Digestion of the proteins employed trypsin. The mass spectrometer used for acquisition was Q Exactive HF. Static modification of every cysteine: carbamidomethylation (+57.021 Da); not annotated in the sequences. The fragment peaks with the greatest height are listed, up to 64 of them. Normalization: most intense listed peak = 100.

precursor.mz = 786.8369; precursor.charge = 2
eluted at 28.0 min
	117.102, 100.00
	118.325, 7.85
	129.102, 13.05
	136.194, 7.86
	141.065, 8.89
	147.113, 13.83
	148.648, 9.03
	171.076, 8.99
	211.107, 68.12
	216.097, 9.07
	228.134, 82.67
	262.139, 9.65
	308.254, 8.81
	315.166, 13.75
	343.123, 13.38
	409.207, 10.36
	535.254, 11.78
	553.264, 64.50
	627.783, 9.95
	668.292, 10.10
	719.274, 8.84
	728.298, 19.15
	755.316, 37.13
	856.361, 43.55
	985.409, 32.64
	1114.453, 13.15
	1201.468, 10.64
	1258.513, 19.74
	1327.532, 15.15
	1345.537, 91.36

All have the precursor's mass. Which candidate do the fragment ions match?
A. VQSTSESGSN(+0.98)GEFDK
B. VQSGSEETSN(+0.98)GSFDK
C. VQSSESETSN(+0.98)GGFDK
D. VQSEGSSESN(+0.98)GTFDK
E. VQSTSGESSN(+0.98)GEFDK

B. A count of matched b and y ions gives 7 for A, 14 for B, 7 for C, 8 for D and 7 for E.

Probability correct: 99%
Annotation:
y1-H2O 129.10
y1 147.11
b2-NH3 211.11
int QS 216.10
b2 228.13
y2 262.14
b3 315.17
y3 409.21
y5-H2O 535.25
y5 553.26
y6 668.29
y14-H2O(2+) 728.30
y7 755.32
y8 856.36
y9 985.41
y10 1114.45
y11 1201.47
y12 1258.51
y13-H2O 1327.53
y13 1345.54